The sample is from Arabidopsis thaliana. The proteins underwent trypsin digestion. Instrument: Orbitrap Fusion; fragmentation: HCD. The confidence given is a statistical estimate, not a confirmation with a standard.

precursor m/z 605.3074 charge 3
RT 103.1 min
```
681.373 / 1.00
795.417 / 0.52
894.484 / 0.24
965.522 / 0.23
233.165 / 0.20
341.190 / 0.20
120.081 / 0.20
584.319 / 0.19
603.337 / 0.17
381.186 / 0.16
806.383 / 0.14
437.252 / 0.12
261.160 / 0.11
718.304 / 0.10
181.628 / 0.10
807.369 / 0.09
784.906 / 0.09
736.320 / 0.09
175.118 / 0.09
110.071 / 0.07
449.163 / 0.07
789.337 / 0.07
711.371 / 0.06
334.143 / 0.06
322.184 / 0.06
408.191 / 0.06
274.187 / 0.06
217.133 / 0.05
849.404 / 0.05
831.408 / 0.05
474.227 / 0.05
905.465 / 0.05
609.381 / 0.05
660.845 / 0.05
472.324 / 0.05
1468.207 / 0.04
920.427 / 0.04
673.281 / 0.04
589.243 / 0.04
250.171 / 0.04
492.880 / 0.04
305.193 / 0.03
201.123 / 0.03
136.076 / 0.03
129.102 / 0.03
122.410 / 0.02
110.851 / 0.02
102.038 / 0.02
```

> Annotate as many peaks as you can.
120.081 immonium F, 136.076 immonium Y, 175.118 y1, 201.123 internal SL, 233.165 a2, 261.160 b2, 274.187 y2, 341.190 y5++, 408.191 internal PFY, 437.252 y3, 449.163 internal FADD, 584.319 y4, 681.373 y5, 718.304 b7-H2O, 736.320 b7, 795.417 y6, 849.404 b8, 894.484 y7, 920.427 b9, 965.522 y8

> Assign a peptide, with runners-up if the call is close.
1) IFADDSSLAVNPFYVR - 0.99

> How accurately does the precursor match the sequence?
Against the calculated m/z of 605.3088, the error is -2.4 ppm.

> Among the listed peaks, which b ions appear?
b2, b7, b8 and b9.

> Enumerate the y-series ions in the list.
y1, y2, y3, y4, y5, y6, y7 and y8.

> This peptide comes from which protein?
Nicalin (At3g44330, A0A654FDL4), residues 438 to 453; number of other genes with the same peptide: 3.